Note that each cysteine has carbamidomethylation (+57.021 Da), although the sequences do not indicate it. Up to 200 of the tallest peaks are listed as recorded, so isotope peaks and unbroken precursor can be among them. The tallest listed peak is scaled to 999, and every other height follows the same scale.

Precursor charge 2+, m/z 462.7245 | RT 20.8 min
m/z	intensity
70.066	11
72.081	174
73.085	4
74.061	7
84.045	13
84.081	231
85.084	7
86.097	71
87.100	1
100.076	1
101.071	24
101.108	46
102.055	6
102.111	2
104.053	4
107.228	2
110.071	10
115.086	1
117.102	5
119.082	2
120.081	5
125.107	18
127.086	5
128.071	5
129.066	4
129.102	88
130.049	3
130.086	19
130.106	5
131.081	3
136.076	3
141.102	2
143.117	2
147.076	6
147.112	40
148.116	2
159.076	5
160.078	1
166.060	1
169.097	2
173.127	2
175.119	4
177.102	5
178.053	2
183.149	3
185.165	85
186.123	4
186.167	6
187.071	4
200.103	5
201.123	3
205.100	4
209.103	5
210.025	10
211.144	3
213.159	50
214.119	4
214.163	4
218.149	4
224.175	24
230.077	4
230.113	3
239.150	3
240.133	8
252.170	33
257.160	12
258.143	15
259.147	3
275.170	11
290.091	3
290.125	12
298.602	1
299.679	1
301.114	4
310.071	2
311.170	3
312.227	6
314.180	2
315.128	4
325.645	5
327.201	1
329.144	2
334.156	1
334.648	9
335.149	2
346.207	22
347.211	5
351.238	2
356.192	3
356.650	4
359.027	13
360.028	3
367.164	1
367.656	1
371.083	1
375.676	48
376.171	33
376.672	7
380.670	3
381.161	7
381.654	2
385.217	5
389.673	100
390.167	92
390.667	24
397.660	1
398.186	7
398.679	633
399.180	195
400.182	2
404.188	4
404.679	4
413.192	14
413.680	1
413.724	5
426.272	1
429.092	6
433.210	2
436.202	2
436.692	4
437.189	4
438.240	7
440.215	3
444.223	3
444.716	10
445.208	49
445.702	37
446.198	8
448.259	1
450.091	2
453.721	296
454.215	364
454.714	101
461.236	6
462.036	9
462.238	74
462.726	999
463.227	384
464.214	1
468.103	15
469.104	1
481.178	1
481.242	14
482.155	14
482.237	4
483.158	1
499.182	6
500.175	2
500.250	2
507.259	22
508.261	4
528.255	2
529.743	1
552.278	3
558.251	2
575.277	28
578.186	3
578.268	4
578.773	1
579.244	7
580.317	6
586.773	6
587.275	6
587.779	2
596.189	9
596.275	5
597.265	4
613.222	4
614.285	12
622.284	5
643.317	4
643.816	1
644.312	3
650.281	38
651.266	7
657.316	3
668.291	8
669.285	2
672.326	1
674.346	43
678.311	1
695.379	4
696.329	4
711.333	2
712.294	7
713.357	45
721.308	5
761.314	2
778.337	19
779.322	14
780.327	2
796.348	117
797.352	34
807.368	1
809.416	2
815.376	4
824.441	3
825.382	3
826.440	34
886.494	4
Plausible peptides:
1) VLVNDAQK + a calcium ion in place of two protons (+37.947 Da) (site open) (confidence 60%)
Neutral mass: 923.434 Da
What each peak is:
immonium V 72.081
immonium V isotope 73.085
immonium Q-NH3 84.045
immonium K-NH3 84.081
immonium K-NH3 isotope 85.084
immonium L/I 86.097
immonium L/I isotope 87.100
immonium Q 101.071
immonium K 101.108
immonium K isotope 102.111
y1-H2O 129.102
y1-NH3 130.086
y1-H2O isotope 130.106
y1 147.112
y1 isotope 148.116
a2 185.165
a2 isotope 186.167
b2 213.159
b2 isotope 214.163
y2-H2O 257.160
y2-NH3 258.143
y2-NH3 isotope 259.147
y2 275.170
y5-NH3++ 298.602
b3 312.227
LVN internal 327.201
y3 346.207
y3 isotope 347.211
y6++ 356.650
y7-H2O++ 404.188
y7-NH3++ 404.679
y7++ 413.192
b4 426.272
parent-H2O++ 453.721
parent-NH3++ 454.215
parent-NH3++ isotope 454.714
parent++ 462.726
parent++ isotope 463.227
y4-NH3 482.155
y4-NH3 isotope 483.158
y4 499.182
b5 579.244
y5 613.222
a6 622.284
b6 650.281
y6 712.294
b7-NH3 761.314
b7 778.337
y7-H2O 807.368
y7 825.382

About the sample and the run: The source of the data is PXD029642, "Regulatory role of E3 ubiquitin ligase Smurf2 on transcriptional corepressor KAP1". In terms of species, the sample is from Homo sapiens. Experimental condition: strain: HEK293T; material: cells; genotype: FLAG-KAP1 overexpression. Peptides were produced with trypsin as the protease. MS2 spectra: HCD, acquired on Q Exactive.